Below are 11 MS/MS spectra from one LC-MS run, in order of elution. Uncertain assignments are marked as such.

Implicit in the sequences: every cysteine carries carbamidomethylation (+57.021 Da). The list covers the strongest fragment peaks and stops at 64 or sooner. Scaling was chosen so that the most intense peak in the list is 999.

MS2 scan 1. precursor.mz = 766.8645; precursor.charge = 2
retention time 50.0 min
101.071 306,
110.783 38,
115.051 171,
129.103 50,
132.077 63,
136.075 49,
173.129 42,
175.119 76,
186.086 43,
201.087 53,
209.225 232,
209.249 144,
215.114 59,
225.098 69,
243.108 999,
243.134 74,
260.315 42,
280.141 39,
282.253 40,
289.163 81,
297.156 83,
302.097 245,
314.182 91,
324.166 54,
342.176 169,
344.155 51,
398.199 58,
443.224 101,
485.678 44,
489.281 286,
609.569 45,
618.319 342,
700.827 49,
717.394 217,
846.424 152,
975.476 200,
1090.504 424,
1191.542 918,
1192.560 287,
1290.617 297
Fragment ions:
ion	m/z
b3	243.108
y10	1191.542
y9	1090.504
y5	618.319
Imm-Q	101.071
y11	1290.617
y4	489.281
y6	717.394
y8	975.476
b2	115.051
b4	342.176
y7	846.424
b5	443.224
a4	314.182
y2	289.163
y1	175.119
b3-H2O	225.098
a3	215.114
b4-H2O	324.166
y12-H2O^2	700.827
int GQ	186.086
Candidates, best first:
  GGQVTDEEVESLNR | secure, 99%
Calculated monoisotopic mass: 1531.7114 Da; Cleavages seen: 11 of 13; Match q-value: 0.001; Stretches of unproven order: S11-L12

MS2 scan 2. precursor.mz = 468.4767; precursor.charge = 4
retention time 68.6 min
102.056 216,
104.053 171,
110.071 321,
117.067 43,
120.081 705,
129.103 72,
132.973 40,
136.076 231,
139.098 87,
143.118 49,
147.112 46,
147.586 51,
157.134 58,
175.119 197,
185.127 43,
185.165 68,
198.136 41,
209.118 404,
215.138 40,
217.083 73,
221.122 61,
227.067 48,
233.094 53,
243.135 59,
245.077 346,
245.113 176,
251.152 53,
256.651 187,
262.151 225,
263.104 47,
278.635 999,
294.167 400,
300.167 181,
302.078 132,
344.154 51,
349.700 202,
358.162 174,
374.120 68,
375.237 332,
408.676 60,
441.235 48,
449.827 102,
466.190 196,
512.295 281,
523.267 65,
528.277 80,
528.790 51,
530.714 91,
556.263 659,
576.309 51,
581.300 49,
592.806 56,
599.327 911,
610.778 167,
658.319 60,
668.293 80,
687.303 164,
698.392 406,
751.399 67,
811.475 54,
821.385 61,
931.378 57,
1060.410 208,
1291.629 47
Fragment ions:
ion	m/z
b4^2	278.635
y5	599.327
Imm-F	120.081
b4	556.263
y6	698.392
b2	294.167
int ED	245.077
y3	375.237
Imm-H	110.071
y4	512.295
y2	262.151
Imm-E	102.056
b8	1060.410
y6^2	349.700
y1	175.119
b7^2	466.190
y4^2	256.651
y5^2	300.167
int DEL	358.162
Imm-M	104.053
b5	687.303
b8^2	530.714
y9^2	528.277
int ED-CO	217.083
int EDE	374.120
b3^2	221.122
b6^2	408.676
y11^2	658.319
int EL	243.135
b7	931.378
y10^2	592.806
y7	811.475
int HI	251.152
b2^2	147.586
b5^2	344.154
b3	441.235
int ED-H2O	227.067
int FD	263.104
int EL-CO	215.138
Candidates, best first:
  RHFDMEDELVSHISR | secure, 99%
Calculated monoisotopic mass: 1869.8792 Da; Cleavages seen: 13 of 14; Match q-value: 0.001; Stretches of unproven order: R1-H2

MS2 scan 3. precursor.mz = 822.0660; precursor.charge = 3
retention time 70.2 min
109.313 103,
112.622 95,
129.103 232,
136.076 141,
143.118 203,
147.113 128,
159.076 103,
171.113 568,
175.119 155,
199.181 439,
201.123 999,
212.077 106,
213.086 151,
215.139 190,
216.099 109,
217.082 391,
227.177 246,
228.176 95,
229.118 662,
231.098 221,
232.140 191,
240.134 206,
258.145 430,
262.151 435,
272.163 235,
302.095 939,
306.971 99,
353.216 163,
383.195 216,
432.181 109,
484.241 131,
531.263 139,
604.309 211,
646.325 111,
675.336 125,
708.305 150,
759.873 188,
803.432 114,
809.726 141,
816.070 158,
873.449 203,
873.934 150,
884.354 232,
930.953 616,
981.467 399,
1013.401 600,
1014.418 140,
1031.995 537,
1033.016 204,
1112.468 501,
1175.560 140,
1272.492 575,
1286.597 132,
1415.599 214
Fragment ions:
ion	m/z
y16^2	930.953
b2	171.113
y18^2	1031.995
y2	262.151
y17^2	981.467
b3	272.163
b4-H2O	383.195
y5	604.309
y15^2	873.449
a2	143.118
y13^2	759.873
precursor-NH3^3	816.070
y1	175.119
y21^2	1175.560
y9^2	531.263
b5-H2O	484.241
y6	675.336
y7	803.432
Candidates, best first:
  IGTETTDNLLDQTEEKANVESR via the M+1 peak | secure, 99%
Calculated monoisotopic mass: 2462.1773 Da; Cleavages seen: 14 of 21; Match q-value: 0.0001; Stretches of unproven order: N8-L9, L10-T13, N18-E20

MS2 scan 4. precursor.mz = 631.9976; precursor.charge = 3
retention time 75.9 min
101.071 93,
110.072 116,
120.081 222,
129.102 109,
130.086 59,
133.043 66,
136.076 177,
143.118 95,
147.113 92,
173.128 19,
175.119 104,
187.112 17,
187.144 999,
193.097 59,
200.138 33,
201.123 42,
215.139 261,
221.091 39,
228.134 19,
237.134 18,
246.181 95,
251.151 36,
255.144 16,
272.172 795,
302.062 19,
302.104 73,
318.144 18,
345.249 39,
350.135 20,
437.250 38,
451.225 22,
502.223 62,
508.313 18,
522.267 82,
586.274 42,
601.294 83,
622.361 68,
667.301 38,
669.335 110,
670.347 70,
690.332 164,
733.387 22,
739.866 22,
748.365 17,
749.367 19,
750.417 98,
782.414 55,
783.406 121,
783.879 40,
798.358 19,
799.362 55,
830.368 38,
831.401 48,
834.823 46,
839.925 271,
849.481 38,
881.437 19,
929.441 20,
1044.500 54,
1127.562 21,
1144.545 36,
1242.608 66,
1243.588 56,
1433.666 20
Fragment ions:
ion	m/z
a2	187.144
y14^2	839.925
b2	215.139
Imm-Y	136.076
y11^2	690.332
Imm-H	110.072
y1-H2O	129.102
y6	750.417
y2	246.181
Imm-Q	101.071
y1	147.113
y5	622.361
y10	1242.608
y1-NH3	130.086
b9	1044.500
int LS	201.123
y3	345.249
int LSVH	437.250
y7	849.481
int VQ-CO	200.138
y12^2	739.866
y6-NH3	733.387
y3^2	173.128
b8	881.437
int VQ	228.134
int VH	237.134
y4	508.313
Candidates, best first:
  TLLSVHDDYVQNYVVK via the M+1 peak | secure, 99%
Calculated monoisotopic mass: 1891.9680 Da; Cleavages seen: 12 of 15; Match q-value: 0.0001; Stretches of unproven order: T1-L2, L3-S4

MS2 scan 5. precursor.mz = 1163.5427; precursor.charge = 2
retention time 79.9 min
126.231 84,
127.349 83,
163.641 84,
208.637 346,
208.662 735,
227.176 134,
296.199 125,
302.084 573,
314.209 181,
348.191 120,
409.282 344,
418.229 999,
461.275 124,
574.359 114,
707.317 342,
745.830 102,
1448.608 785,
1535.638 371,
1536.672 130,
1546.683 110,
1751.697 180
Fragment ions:
ion	m/z
y4	418.229
y14	1448.608
y15	1535.638
b4-H2O	409.282
y7	707.317
b3	314.209
y17	1751.697
b2	227.176
b3-H2O	296.199
int ISLF	461.275
int SLF	348.191
b5	574.359
Candidates, best first:
  LISLFSESPSDQDQASSDPSSK via the M+1 peak | probable, 90%
Calculated monoisotopic mass: 2324.0656 Da; Cleavages seen: 7 of 21; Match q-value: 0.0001; Stretches of unproven order: L4-F5, S6-E7, P9-A15, S16-D18, P19-K22

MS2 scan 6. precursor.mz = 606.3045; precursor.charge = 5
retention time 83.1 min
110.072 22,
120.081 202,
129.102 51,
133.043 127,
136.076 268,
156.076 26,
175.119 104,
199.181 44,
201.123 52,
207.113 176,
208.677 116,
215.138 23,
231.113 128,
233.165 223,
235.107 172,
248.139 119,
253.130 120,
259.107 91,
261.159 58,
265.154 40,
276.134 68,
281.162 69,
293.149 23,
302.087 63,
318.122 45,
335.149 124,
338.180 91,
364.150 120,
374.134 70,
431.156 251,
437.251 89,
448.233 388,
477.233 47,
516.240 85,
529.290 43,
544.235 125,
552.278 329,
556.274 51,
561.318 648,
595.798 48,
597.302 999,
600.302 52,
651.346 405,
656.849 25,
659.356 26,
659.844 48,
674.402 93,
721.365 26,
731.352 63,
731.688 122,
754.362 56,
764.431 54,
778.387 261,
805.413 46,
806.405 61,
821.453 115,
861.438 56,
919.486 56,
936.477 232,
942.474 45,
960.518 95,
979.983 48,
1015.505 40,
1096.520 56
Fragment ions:
ion	m/z
y4	561.318
y3	448.233
Imm-Y	136.076
a2	207.113
b2	235.107
Imm-C(cam)	133.043
y2	335.149
b20^3 iso1	731.688
b3	364.150
y1	175.119
y5	674.402
y4^2	281.162
b20^3	731.352
b20^2	1096.520
b11^2	659.844
b4	477.233
y2-NH3	318.122
Imm-H	110.072
Candidates, best first:
  YAEILEDLKKDPESHGGPPDCILLCR via the M+2 peak | probable, 90%
Calculated monoisotopic mass: 3024.4685 Da; Cleavages seen: 10 of 25; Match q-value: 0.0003; Stretches of unproven order: Y1-A2, L5-D11, P12-D20

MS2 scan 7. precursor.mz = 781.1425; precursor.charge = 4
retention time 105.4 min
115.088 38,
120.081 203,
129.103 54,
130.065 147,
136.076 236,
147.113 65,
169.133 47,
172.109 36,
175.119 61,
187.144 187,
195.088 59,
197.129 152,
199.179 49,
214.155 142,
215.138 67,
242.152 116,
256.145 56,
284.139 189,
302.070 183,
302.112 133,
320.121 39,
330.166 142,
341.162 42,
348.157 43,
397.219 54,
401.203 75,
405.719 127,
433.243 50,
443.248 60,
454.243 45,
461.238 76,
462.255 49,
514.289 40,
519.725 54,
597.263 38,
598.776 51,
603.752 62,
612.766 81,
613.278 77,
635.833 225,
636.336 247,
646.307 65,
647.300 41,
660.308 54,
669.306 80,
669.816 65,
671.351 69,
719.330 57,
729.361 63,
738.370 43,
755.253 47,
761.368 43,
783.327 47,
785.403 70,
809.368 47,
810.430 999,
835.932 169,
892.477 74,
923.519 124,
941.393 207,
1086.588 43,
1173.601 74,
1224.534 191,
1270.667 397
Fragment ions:
ion	m/z
y7	810.430
y11	1270.667
y11^2 iso1	636.336
Imm-Y	136.076
y11^2	635.833
b10	941.393
b12	1224.534
int PW	284.139
int IT-CO	187.144
y15^2	835.932
int PV	197.129
int TLD	330.166
y7^2	405.719
y8	923.519
b12^2	612.766
b13^2	669.306
int PSYL	461.238
int TLDA	401.203
y16^2	892.477
y10	1173.601
y14^2	785.403
y12^2	671.351
int IT	215.138
y1	147.113
b12-H2O^2	603.752
int ITLD	443.248
b2	195.088
int PW-CO	256.145
b11^2	519.725
b13-H2O^2	660.308
y1-H2O	129.103
y8^2	462.255
int PV-CO	169.133
b8	783.327
int GPWL	454.243
int PSY	348.157
y9	1086.588
int GPW	341.162
b6	597.263
Candidates, best first:
  GHETATADTGPWLITLDAPSYLPVMQHAK via the M+1 peak | secure, 99%
Calculated monoisotopic mass: 3119.5386 Da; Cleavages seen: 16 of 28; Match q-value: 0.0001; Stretches of unproven order: G1-H2, E3-T6, A7-D8, T9-G10, L16-D17, P23-A28

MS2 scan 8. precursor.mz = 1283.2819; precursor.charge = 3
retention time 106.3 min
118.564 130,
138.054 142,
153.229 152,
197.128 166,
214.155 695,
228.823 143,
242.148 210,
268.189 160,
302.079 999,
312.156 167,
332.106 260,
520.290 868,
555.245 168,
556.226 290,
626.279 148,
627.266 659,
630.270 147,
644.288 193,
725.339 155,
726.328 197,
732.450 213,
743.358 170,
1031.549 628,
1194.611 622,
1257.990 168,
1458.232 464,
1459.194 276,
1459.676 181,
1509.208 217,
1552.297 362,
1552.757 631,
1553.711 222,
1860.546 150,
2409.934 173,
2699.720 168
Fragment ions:
ion	m/z
y4	520.290
a2	214.155
b6-NH3	627.266
y9	1031.549
y10	1194.611
y27^2	1458.232
b5-NH3	556.226
y6	732.450
b2	242.148
b7-NH3	726.328
b6	644.288
b7	743.358
b5-H2O	555.245
b3-NH3	312.156
int VP	197.128
b7-H2O	725.339
b6-H2O	626.279
Candidates, best first:
  QISEDAVSTPCGLSFGSHGLTGSSYIYPSDLVPFTR via the M+2 peak | uncertain, 60%
  none of these | uncertain, 40%

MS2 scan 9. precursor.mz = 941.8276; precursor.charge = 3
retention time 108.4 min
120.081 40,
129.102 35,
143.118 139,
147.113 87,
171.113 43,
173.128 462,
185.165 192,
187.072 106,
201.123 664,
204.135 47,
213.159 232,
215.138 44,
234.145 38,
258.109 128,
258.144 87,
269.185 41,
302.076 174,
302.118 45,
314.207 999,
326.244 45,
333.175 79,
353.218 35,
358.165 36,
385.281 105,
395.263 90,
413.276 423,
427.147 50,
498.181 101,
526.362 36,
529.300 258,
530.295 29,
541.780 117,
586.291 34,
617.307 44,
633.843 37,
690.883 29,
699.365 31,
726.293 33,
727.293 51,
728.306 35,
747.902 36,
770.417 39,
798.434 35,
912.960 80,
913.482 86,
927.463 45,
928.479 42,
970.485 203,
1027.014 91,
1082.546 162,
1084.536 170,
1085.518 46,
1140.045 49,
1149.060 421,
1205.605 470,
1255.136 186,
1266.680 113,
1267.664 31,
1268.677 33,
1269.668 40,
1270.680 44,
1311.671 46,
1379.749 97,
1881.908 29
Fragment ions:
ion	m/z
b3	314.207
b2	201.123
y21^2	1205.605
a2	173.128
b4	413.276
y20^2	1149.060
y5	529.300
int LV	213.159
y17^2	970.485
int LV-CO	185.165
y22^2	1255.136
y19^2	1084.536
int AV-CO	143.118
int EQ	258.109
y11	1266.680
int EG	187.072
a4	385.281
y12	1379.749
y18^2	1027.014
b4-H2O	395.263
y1	147.113
y16^2	912.960
y3	333.175
y20-H2O^2	1140.045
y2	204.135
y23^2	1311.671
int ILV	326.244
int AV	171.113
b7	770.417
y11^2	633.843
y13^2	747.902
b5	526.362
y1-H2O	129.102
Candidates, best first:
  SILVIEDIDCAVDLPNRIEQPVEGK via the M+1 peak | secure, 99%
Calculated monoisotopic mass: 2821.4532 Da; Cleavages seen: 15 of 24; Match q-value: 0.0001; Stretches of unproven order: S1-I2, C10-V12, P15-Q20, P21-V22

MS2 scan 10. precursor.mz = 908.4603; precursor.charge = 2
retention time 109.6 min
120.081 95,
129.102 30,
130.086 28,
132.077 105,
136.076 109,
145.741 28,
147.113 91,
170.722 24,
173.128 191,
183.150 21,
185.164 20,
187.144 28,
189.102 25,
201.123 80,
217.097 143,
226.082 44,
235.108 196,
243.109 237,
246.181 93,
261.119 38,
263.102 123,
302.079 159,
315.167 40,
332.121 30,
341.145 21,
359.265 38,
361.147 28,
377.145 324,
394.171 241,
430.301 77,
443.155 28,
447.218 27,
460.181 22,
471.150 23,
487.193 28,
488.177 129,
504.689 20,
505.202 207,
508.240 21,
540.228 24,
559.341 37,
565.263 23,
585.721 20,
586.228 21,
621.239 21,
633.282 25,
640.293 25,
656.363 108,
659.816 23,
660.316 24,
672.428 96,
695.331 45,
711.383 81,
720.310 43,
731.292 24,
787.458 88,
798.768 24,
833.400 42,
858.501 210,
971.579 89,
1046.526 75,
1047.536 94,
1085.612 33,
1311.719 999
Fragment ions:
ion	m/z
y12	1311.719
b3	377.145
int NQ	243.109
y8	858.501
b4	505.202
a2	235.108
b4-NH3	488.177
b2	263.102
y12^2	656.363
y6	672.428
Imm-F	120.081
y2	246.181
y1	147.113
y9	971.579
y7	787.458
y13-H2O^2	711.383
y4	430.301
y3	359.265
y5	559.341
y10	1085.612
y1-H2O	129.102
y1-NH3	130.086
b4-H2O	487.193
int PENLAD	640.293
b6	731.292
int PEN	341.145
Candidates, best first:
  N(+0.98)FNQPENLADLEALVK | secure, 98%
Calculated monoisotopic mass: 1814.9050 Da; Cleavages seen: 13 of 15; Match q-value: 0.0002; Stretches of unproven order: N1-F2, P5-E6

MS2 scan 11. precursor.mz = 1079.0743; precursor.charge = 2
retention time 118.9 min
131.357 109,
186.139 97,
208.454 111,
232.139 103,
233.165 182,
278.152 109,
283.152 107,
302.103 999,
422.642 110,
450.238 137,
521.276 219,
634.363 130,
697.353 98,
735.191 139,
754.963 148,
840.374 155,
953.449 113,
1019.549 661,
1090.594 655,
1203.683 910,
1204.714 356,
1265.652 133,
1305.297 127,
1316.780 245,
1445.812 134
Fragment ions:
ion	m/z
y12	1203.683
y10	1019.549
y11	1090.594
y13	1316.780
y5	521.276
a2	233.165
b7	840.374
y4	450.238
y14	1445.812
y6	634.363
b8	953.449
y2	278.152
Candidates, best first:
  LFESYAEILASQGLIATAMK via the M+1 peak | uncertain, 45%
  LFESYAEILASQGLLATAMK via the M+1 peak | uncertain, 45%

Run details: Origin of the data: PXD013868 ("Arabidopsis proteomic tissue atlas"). Origin (species): Arabidopsis thaliana. Experimental condition: strain: Columbia-0; genotype: wild type. For digestion, trypsin was used. Note that the data were acquired on Q Exactive HF with HCD fragmentation.